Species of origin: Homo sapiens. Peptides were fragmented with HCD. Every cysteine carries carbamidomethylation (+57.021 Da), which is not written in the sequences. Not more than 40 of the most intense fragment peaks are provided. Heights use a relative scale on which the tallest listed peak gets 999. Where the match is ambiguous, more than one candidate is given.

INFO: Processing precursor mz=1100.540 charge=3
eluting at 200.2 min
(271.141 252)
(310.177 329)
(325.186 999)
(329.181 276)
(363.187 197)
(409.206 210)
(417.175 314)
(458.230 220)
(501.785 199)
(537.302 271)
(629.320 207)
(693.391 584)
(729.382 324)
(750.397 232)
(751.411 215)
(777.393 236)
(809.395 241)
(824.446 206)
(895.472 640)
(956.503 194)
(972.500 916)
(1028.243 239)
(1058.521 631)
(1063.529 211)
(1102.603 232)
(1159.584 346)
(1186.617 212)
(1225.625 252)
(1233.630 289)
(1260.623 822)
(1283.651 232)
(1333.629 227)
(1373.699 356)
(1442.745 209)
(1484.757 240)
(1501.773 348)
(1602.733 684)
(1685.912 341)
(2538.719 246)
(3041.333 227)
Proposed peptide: AVTSEALKDPDVCTDPVQLTTYAMGVNIYK
Probability correct: 0.90
Modifications: only the fixed ones
Theoretical neutral mass: 3298.6101 Da
Backbone bonds with an ion: 11 of 29
Protein: Large ribosomal subunit protein mL54 (MRPL54, Q6P161)
Location: 50-79
Organism: Homo sapiens
Neutral mass: 3298.598 Da
Fragment matches: {"271.141": "internal GVN", "310.177": "y2", "325.186": "internal PVQ", "537.302": "y4", "693.391": "y6", "824.446": "y7", "895.472": "y8", "1058.521": "y9", "1159.584": "y10", "1260.623": "y11", "1373.699": "y12", "1484.757": "y13-NH3", "1501.773": "y13", "1602.733": "b15"}